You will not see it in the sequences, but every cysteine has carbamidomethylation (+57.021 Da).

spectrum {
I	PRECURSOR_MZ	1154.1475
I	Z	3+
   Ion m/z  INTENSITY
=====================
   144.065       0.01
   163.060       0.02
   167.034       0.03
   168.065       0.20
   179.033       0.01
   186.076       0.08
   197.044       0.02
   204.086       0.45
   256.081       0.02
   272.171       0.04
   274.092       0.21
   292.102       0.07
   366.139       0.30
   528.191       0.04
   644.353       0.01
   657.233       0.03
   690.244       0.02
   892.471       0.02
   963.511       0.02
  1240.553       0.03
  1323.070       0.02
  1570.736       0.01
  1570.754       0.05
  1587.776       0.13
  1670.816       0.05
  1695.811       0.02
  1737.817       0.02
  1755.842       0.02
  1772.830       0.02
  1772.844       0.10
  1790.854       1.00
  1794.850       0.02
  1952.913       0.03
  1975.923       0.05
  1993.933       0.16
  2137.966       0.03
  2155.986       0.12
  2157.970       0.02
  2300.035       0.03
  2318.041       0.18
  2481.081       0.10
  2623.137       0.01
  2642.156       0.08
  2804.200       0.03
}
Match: EMLHN(HexNAc3Hex6NeuAc1)ATFCLVPR - very likely
Modified residues: an N-glycan of composition HexNAc3Hex6NeuAc1 on N5
Monoisotopic mass: 3459.4202 Da
Precursor error: +0.1 ppm
Cleavages seen: 4 of 12
Protein match: Exostosin-1 (EXT1, Q16394)
Location: 326-338
Taxon: Homo sapiens
Measured neutral mass: 3459.421 Da
Assigned peaks: 144.07 -> oxonium HexNAc fragment | 168.07 -> oxonium HexNAc-2H2O | 186.08 -> oxonium HexNAc-H2O | 204.09 -> oxonium HexNAc | 272.17 -> y2 | 274.09 -> oxonium NeuAc-H2O | 292.10 -> oxonium NeuAc | 366.14 -> oxonium HexHexNAc | 528.19 -> oxonium Hex2HexNAc | 644.35 -> y5 | 657.23 -> oxonium HexHexNAcNeuAc | 892.47 -> y7 | 963.51 -> y8 | 1240.55 -> Y5^2 | 1587.78 -> Y0 | 1790.85 -> Y1 | 1993.93 -> Y2 | 2155.99 -> Y3 | 2318.04 -> Y4

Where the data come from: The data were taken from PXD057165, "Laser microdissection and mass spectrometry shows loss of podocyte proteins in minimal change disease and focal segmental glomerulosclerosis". Sample: Homo sapiens. Sample conditions: material: kidney glomeruli (laser-microdissected, FFPE biopsy); clinical group: membranous nephropathy. The peptides come from proteins digested with trypsin. Measurements were performed with Q Exactive as the instrument.